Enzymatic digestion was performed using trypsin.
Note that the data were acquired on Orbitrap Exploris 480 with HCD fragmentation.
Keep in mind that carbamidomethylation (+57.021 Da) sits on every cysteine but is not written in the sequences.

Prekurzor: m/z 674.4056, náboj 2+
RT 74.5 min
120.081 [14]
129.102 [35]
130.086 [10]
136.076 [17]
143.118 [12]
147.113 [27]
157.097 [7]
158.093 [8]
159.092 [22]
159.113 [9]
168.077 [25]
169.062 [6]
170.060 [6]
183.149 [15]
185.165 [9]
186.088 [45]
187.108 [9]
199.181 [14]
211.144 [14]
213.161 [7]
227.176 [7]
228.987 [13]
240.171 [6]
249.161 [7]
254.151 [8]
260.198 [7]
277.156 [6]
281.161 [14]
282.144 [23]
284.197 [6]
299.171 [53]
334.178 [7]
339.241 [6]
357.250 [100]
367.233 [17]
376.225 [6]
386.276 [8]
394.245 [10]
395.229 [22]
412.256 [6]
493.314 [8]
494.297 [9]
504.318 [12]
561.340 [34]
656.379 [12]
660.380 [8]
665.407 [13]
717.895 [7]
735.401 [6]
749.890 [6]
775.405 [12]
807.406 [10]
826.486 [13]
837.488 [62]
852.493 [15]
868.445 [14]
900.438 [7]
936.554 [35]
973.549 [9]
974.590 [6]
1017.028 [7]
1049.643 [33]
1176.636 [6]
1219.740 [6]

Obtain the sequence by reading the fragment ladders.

Neutral precursor mass: 1346.797 Da, from m/z 674.4056 at charge 2+.

y series read C-terminus first; origin at water plus a proton (19.018):
y1 147.113: +128.095 = K
y2 260.198: +113.085 = L/I
y3 357.250: +97.052 = P
y4 504.318: +147.068 = F
y5 561.340: +57.022 = G
y7 837.488: +276.148 = possibly L/I + Y
y8 936.554: +99.066 = V
y9 1049.643: +113.089 = L/I
y11 1219.740: +170.097 = possibly A + V, or G + L/I
Delta (MH+ - last y): 128.06 = Q

b ladder as read from the N-terminus, with a proton (1.007) as the base:
b2 186.088: +185.081 = possibly A + N, or G + Q
b3 299.171: +113.083 = L/I
b4 412.256: +113.085 = L/I

Between the cleavages of b 186.088 and y 1219.740, by the precursor mass: 57.02 = G

Result: QGLLV<276.148>GFPLK, incomplete where a mass is shown. Leu and Ile weigh the same, so both are written L.

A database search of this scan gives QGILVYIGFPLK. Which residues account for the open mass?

Gap 276.148 -> YI (276.147)
The peptide's calculated mass is 1346.796 Da.

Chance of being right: 99%
Explained peaks: y3 = 357.250, y7 = 837.488, b3 = 299.171, b2 = 186.088, y8 = 936.554, y1-H2O = 129.102, y5 = 561.340, y9 = 1049.643, y1 = 147.113, b2-H2O = 168.077, b3-NH3 = 282.144, b4-NH3 = 395.229, imm. Y = 136.076, int. PL-CO = 183.149, imm. F = 120.081, b3-H2O = 281.161, int. PL = 211.144, int. IL-CO = 199.181, b8-H2O = 826.486, p-H2O++ = 665.407, y4 = 504.318, b6-H2O = 656.379, y1-NH3 = 130.086, b4-H2O = 394.245, b9-H2O = 973.549, b5-NH3 = 494.297, int. LV-CO = 185.165, b5-H2O = 493.314, a2 = 158.093, int. LV = 213.161, y2 = 260.198, int. YI-CO = 249.161, int. YIG = 334.178, int. IL = 227.176, b4 = 412.256, int. YI = 277.156, y3-H2O = 339.241, int. GIL = 284.197, int. LVY = 376.225, b2-NH3 = 169.062, y11 = 1219.740